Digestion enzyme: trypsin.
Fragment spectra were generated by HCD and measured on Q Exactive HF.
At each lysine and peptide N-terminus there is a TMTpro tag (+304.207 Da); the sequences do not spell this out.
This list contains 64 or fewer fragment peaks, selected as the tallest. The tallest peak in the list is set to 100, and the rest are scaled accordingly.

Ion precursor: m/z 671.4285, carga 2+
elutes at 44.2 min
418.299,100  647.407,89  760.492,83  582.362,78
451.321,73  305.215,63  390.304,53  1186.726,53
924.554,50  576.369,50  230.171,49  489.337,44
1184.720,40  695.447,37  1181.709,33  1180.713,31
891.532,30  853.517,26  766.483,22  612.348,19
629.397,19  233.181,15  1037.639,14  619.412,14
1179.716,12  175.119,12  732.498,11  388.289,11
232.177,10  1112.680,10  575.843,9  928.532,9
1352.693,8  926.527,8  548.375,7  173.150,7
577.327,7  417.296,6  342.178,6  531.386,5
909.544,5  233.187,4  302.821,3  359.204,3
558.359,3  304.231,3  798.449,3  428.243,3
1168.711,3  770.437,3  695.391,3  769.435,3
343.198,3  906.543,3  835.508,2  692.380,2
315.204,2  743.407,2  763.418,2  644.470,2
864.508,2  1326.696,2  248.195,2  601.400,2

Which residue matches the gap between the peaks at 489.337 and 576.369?
The interval measures 87.032 and matches serine (S), residue mass 87.032.

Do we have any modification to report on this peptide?
No modification to report.

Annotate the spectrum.
451.321 [y(1)] | 582.362 [y(2)] | 695.447 [y(3)] | 766.483 [y(4)] | 853.517 [y(5)] | 924.554 [y(6)] | 418.299 [b(1)] | 489.337 [b(2)] | 576.369 [b(3)] | 647.407 [b(4)] | 760.492 [b(5)] | 891.532 [b(6)] | 835.508 [y(5)-H2O] | 906.543 [y(6)-H2O] | 558.359 [b(3)-H2O] | 629.397 [b(4)-H2O] | 390.304 [a(1)] | 548.375 [a(3)] | 619.412 [a(4)] | 732.498 [a(5)] | 343.198 [int. ASAI] | 305.215 [cleaved tag]

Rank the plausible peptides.
1. IASAIMK, probability 99%

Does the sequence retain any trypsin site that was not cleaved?
No missed sites.

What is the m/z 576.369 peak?
What appears at m/z 576.369 is b(3), namely the first 3 residues (IAS), charge 1+.

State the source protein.
Fumarate hydratase, mitochondrial (Fh, P97807), residues 113 to 119.